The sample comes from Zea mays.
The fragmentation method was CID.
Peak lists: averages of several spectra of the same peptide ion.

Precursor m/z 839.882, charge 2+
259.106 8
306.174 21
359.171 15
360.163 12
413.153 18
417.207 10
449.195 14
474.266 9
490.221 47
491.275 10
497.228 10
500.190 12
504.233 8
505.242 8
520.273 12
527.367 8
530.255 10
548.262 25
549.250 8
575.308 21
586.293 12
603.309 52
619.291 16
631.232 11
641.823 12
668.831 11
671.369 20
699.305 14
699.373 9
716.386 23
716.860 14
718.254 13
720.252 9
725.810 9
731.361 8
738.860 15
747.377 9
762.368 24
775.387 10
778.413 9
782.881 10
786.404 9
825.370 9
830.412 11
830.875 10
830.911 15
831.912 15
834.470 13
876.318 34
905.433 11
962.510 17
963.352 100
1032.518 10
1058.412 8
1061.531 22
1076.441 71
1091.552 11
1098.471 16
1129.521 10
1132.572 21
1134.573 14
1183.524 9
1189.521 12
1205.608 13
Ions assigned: y3 at 413.153; b4 at 490.221; y4 at 500.190; int(EFNI) at 504.233; a5 at 575.308; b5 at 603.309; y5 at 631.232; b6-17 at 699.373; b6 at 716.386; y6 at 718.254; y13(2+) at 725.810; b7-17 at 786.404; p-18(2+) at 830.875; y8 at 876.318; y9 at 963.352; y10-18 at 1058.412; y10 at 1076.441; y11 at 1189.521
Best candidate: VEFNIISGTSMSC[Carbamidomethyl]PH, 99%
Intensity explained: 44%
Bonds covered: 9 of 14